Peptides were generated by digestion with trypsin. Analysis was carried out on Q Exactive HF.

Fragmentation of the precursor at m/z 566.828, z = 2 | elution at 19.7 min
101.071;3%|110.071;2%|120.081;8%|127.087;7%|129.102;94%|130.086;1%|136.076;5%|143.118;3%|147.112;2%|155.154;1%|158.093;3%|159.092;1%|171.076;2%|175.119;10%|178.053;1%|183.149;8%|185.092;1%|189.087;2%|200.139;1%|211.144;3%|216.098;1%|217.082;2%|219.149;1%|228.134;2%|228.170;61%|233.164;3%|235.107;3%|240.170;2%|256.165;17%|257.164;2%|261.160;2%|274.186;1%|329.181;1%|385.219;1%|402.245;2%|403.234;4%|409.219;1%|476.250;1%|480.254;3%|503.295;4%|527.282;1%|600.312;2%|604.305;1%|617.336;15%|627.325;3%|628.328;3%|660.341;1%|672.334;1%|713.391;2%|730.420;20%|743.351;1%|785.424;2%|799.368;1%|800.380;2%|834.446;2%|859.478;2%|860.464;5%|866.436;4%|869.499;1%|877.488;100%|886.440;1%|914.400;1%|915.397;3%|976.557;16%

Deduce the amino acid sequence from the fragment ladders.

Precursor (2+) at m/z 566.828: neutral mass 1131.641 Da.

y ions, from the C-terminus, starting at water plus a proton (19.018):
y1 175.119: +156.101 = R
y2 274.186: +99.067 = V
y3 402.245: +128.059 = Q
y4 503.295: +101.050 = T
y5 617.336: +114.041 = N
y6 730.420: +113.084 = L/I
y7 877.488: +147.068 = F
y8 976.557: +99.069 = V
From the last y ion to the whole peptide (MH+): 156.09 = V with the terminal +57.02

b ladder from the N-terminus, baseline proton = 1.007:
b2 256.165: +255.158 = a gap that may be R + V (this step gives no order)
b3 403.234: +147.069 = F

The peptide matched here is [Carbamidomethyl]-VVFLNTQVR; its mass is calculated as 1131.640 Da. These steps cannot tell L from I.

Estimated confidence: fairly confident, 85%
Interpreted peaks: immonium Q (101.071), immonium F (120.081), a1+ (129.102), y1-NH3+ (158.093), y1+ (175.119), internal LN-CO (200.139), internal NT (216.098), internal LN (228.134), a2+ (228.170), internal FL-CO (233.164), b2+ (256.165), y2-NH3+ (257.164), internal FL (261.160), y2+ (274.186), internal LNT (329.181), b3-H2O+ (385.219), y3+ (402.245), b3+ (403.234), internal FLNT (476.250), y4+ (503.295), y5-NH3+ (600.312), y5+ (617.336), b6-H2O+ (713.391), y6+ (730.420), y7-NH3+ (860.464), y7+ (877.488), y8+ (976.557)